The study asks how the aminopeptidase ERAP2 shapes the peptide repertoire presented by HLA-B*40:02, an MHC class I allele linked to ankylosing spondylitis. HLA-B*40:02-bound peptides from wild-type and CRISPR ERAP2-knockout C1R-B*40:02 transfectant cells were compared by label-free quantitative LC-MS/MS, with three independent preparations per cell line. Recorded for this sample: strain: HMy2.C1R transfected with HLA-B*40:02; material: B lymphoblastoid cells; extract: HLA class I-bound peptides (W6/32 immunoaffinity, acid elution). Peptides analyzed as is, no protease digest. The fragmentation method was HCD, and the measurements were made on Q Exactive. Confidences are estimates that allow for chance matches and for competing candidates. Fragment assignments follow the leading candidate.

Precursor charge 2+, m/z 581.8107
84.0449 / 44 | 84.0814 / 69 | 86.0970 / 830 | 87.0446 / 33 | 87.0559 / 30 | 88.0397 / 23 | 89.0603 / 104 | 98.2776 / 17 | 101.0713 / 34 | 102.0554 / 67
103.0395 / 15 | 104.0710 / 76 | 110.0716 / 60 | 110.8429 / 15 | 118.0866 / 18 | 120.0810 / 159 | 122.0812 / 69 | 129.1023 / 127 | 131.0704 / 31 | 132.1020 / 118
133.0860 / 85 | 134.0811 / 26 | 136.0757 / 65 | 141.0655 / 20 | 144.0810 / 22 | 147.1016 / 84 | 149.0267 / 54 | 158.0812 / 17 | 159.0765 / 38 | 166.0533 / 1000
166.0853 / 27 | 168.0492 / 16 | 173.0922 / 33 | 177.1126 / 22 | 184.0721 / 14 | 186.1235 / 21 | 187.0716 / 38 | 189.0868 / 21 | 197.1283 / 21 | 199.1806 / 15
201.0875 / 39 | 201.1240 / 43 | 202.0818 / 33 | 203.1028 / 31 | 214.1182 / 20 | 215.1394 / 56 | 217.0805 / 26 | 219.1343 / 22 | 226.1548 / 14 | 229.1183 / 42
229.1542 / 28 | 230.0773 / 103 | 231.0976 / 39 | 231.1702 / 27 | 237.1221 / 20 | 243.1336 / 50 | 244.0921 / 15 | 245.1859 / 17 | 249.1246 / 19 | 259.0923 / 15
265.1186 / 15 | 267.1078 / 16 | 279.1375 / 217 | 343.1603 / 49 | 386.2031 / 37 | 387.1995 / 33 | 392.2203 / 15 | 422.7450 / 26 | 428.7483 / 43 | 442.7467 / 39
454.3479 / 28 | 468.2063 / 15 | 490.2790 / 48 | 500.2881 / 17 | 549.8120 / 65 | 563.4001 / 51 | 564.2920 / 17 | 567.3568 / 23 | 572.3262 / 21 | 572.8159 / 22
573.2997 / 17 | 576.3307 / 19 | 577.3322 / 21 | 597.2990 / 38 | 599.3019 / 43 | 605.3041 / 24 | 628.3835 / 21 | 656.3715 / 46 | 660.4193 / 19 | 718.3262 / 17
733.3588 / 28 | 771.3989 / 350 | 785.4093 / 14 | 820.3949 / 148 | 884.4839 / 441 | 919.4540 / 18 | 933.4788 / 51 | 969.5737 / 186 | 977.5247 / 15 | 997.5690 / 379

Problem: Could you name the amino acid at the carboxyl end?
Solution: Methionine (M)

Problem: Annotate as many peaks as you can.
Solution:
* 166.0533 = y1
* 279.1375 = y2
* 392.2203 = y3
* 231.0976 = b2
* 387.1995 = b3
* 500.2881 = b4
* 656.3715 = b6
* 771.3989 = b7
* 386.2031 = b7++
* 884.4839 = b8
* 442.7467 = b8++
* 997.5690 = b9
* 215.1394 = y2-CH4SO
* 490.2790 = b9-H2O++
* 203.1028 = a2
* 969.5737 = a9
* 549.8120 = precursor-CH4SO++
* 573.2997 = precursor-NH3++
* 201.1240 = internal DL-CO
* 229.1183 = internal DL
* 84.0449 = E-H2O immonium
* 86.0970 = L/I immonium
* 88.0397 = D immonium
* 102.0554 = E immonium

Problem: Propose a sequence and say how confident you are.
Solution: TERIGVDLIM[+15.9949]
Probability correct: 0.99
Also possible: none found